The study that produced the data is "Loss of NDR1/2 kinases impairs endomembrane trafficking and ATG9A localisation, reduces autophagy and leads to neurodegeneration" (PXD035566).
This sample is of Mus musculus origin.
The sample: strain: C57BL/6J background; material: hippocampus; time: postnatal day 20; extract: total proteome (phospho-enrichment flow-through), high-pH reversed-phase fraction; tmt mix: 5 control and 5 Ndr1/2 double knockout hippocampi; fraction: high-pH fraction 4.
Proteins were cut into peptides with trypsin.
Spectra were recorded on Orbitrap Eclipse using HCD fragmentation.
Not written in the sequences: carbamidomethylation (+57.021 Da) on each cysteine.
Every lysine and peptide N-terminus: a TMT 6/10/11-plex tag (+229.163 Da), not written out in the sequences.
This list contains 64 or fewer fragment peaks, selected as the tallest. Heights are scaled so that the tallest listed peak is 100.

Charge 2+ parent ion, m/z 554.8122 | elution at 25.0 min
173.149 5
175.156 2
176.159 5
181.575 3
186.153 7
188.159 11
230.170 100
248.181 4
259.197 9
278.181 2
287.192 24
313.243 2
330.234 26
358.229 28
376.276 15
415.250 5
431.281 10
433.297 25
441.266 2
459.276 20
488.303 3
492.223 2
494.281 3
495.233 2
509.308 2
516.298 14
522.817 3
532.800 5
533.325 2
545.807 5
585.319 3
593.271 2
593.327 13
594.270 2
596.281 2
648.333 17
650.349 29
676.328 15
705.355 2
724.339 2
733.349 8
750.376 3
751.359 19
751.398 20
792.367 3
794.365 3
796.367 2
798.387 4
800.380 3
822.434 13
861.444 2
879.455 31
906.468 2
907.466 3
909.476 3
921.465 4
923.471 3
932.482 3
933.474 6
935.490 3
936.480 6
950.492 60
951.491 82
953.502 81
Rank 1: GATGCGK
Reliability: very high, 99%
Chemical formula: C40[13C]8H83N11[15N]2O14S
Error: -1.2 ppm
Bonds covered: 6 of 6
Protein match: ATP-dependent RNA helicase A (Dhx9, O70133)
Protein positions: 413-419
Organism: Mus musculus
Residues whose order the peaks leave open: none
What each peak is:
m/z 376.276: y1
m/z 433.297: y2
m/z 593.327: y3
m/z 650.349: y4
m/z 751.398: y5
m/z 822.434: y6
m/z 287.192: b1
m/z 358.229: b2
m/z 459.276: b3
m/z 516.298: b4
m/z 676.328: b5
m/z 733.349: b6
m/z 441.266: b3-H2O
m/z 259.197: a1
m/z 330.234: a2
m/z 431.281: a3
m/z 488.303: a4
m/z 648.333: a5
m/z 705.355: a6
m/z 545.807: parent-H2O++
m/z 230.170: tag ion